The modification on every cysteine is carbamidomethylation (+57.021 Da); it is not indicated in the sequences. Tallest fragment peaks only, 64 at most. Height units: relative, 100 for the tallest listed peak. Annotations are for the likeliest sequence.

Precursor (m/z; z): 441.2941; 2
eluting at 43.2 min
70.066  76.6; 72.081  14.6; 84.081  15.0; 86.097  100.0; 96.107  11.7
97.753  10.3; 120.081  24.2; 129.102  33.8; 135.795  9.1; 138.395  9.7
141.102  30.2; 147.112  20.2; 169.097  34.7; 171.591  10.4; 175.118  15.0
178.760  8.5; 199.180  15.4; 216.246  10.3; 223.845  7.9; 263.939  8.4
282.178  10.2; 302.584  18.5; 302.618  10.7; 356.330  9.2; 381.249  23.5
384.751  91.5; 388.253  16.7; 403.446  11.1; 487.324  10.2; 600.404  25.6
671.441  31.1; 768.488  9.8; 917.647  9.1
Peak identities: y1 +K 147.112 | y3 +LQ 388.253 | y4 +V 487.324 | y5 +L 600.404 | y6 +A 671.441 | y7 +P 768.488 | y7^2 384.751 | b3 +IPA 282.178 | y1-18 129.102 | PA-28 internal 141.102 | PA internal 169.097 | PALV internal 381.249 | imm. P 70.066 | imm. V 72.081 | imm. K-17 84.081 | imm. L/I 86.097
Best hit: IPALVLQK
ID confidence: confident, 99%
Close rivals: n/a
Matched intensity: 73%
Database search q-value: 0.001
From protein: NADH-ubiquinone oxidoreductase chain 2 (ASPBRDRAFT_79738, A0A1L9U1B7)
Order not fixed by the main ion series: L6-Q7

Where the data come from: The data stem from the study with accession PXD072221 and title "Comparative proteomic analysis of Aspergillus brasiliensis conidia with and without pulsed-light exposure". This sample is of Aspergillus brasiliensis CBS 101740 origin. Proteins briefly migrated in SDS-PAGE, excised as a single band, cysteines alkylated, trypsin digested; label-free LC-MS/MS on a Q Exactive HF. Sample details: strain: CBS 101740; material: conidia; treatment: untreated control; dose: 0 J/cm2. The protease used was trypsin. The mass spectrometer was Q Exactive HF.